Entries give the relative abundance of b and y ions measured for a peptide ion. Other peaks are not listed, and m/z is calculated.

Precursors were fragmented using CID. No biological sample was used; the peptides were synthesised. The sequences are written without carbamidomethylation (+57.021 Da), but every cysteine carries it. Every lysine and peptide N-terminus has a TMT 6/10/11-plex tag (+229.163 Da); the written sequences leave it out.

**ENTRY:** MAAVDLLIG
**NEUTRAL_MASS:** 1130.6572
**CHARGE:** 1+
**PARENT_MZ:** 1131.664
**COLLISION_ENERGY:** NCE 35
| M/Z | height | Ion |
| :-: | :-: | :-: |
| 943.548 | 100 | b7 |
| 1056.632 | 94 | b8 |
| 717.380 | 44 | b5 |
| 830.464 | 43 | b6 |
| 602.353 | 9 | b4 |
| 503.285 | 7 | b3 |
| 432.248 | 3 | b2 |
| 361.211 | 2 | b1 |

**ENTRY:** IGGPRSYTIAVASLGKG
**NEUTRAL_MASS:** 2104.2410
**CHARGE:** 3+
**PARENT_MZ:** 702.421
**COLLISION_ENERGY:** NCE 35
| M/Z | height | Ion |
| :-: | :-: | :-: |
| 623.361 | 100 | b10 2+ |
| 672.896 | 72 | b11 2+ |
| 490.319 | 60 | y3 |
| 751.930 | 55 | b13 2+ |
| 690.435 | 33 | y5 |
| 708.414 | 30 | b12 2+ |
| 761.472 | 30 | y6 |
| 603.403 | 23 | y4 |
| 587.843 | 20 | b9 2+ |
| 808.472 | 16 | b14 2+ |
| 836.983 | 15 | b15 2+ |
| 882.004 | 15 | y16 2+ |
| 860.540 | 13 | y7 |
| 433.297 | 11 | y2 |
| 1245.715 | 10 | b10 |
| 531.301 | 8 | b8 2+ |
| 573.358 | 7 | y10 2+ |
| 654.890 | 7 | y11 2+ |
| 931.577 | 5 | y8 |
| 522.834 | 4 | y9 2+ |
| 343.254 | 3 | b1 |
| 853.494 | 3 | y15 2+ |
| 1044.661 | 3 | y9 |
| 1061.594 | 3 | b8 |
| 1174.678 | 3 | b9 |
| 355.729 | 2 | b5 2+ |
| 400.276 | 2 | b2 |
| 457.297 | 2 | b3 |
| 824.983 | 2 | y14 2+ |
| 960.546 | 2 | b7 |
| 1344.784 | 2 | b11 |
| 480.777 | 1 | b7 2+ |
| 554.350 | 1 | b4 |
| 797.483 | 1 | b6 |
| 1415.821 | 1 | b12 |

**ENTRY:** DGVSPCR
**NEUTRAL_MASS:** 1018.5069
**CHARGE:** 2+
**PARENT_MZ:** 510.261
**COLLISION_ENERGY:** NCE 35
| M/Z | height | Ion |
| :-: | :-: | :-: |
| 588.319 | 100 | b4 |
| 675.324 | 77 | y6 |
| 345.197 | 57 | b1 |
| 845.402 | 33 | b6 |
| 175.119 | 21 | y1 |
| 432.202 | 18 | y3 |
| 519.234 | 14 | y4 |
| 402.219 | 10 | b2 |
| 618.303 | 5 | y5 |
| 685.372 | 4 | b5 |
| 335.150 | 2 | y2 |